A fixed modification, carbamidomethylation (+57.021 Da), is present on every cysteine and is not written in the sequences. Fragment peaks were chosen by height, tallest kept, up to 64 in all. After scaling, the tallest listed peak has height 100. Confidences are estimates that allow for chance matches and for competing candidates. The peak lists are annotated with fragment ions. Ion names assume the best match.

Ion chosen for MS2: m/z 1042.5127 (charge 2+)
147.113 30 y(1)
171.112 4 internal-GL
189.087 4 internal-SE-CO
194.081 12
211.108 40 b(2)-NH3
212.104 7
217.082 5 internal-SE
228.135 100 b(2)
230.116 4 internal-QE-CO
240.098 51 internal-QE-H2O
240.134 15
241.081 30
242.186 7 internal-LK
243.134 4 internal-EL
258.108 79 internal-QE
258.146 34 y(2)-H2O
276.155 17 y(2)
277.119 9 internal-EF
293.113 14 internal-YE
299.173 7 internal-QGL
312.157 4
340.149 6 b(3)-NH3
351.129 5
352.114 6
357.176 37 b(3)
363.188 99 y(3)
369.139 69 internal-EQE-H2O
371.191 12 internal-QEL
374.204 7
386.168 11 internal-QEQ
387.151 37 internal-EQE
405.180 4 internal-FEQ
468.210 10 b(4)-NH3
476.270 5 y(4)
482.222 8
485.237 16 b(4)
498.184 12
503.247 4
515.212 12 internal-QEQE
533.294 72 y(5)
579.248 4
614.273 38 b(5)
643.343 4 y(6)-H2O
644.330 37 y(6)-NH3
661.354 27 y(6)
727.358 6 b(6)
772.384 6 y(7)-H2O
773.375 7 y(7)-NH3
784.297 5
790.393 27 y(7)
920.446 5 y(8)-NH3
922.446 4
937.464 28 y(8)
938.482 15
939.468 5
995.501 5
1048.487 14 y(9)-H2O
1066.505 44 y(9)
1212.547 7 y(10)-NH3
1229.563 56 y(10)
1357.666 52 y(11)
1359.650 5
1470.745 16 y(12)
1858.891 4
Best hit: VQEQELKYEFEQGLSEK (confidence 0.99)
Mods: none
Molecular formula: C92H142N22O33
Theoretical neutral mass: 2083.0110 Da
Mass error: -0.1 ppm
Matched intensity: 88%
Protein: MICOS complex subunit Mic60 (Immt, Q8CAQ8)
Location: 499-515
Taxon: Mus musculus
Neutral mass: 2083.011 Da
Order not shown by the fragments: V1-Q2

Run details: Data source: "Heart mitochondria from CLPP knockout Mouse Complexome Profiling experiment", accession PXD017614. The analysed material came from Mus musculus. Experimental condition: material: heart mitochondria; extract: digitonin, BN-PAGE gel slices. Digestion protease: trypsin. The data come from Q Exactive. Fragments with a clear isotope pattern were recalculated as singly charged ions.